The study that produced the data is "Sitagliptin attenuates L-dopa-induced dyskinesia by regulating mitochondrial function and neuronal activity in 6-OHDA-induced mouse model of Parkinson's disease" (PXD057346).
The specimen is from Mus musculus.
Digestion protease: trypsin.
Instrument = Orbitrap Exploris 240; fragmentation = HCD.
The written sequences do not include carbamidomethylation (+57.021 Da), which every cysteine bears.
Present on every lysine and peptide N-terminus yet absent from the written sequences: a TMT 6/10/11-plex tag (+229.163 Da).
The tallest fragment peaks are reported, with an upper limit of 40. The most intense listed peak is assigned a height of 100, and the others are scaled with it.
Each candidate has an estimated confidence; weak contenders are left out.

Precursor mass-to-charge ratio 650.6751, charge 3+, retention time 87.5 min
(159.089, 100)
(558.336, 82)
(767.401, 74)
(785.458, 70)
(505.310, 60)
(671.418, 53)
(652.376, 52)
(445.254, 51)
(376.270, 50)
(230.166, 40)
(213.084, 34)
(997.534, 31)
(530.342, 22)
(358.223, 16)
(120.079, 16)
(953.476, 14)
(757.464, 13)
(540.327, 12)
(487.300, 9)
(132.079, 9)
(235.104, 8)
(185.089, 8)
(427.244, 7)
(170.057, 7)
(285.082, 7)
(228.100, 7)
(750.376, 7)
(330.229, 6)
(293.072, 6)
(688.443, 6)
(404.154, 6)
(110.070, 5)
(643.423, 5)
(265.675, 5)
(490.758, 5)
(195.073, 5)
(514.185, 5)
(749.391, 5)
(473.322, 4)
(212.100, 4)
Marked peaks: Imm-W at 159.089, b3 at 558.336, y4 at 767.401, b5 at 785.458, y2 at 505.310, b4 at 671.418, y3 at 652.376, b2 at 445.254, y1 at 376.270, intact tag at 230.166, internal-PD at 213.084, b7 at 997.534, a3 at 530.342, b1 at 358.223, Imm-F at 120.079, y5 at 953.476, a5 at 757.464, b3-H2O at 540.327, y2-H2O at 487.300, internal-PD-CO at 185.089, b2-H2O at 427.244, y4-NH3 at 750.376, a1 at 330.229, a4 at 643.423, internal-PDWN[Deamidated] at 514.185, y4-H2O at 749.391, internal-NP at 212.100
Match: QSIINPDWN[Deamidated]FEK - 99%
PTMs: deamidation on N9
Formula: C84[13C]8H138N18[15N]2O26
Matched intensity: 91%
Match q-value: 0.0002
Species: Mus musculus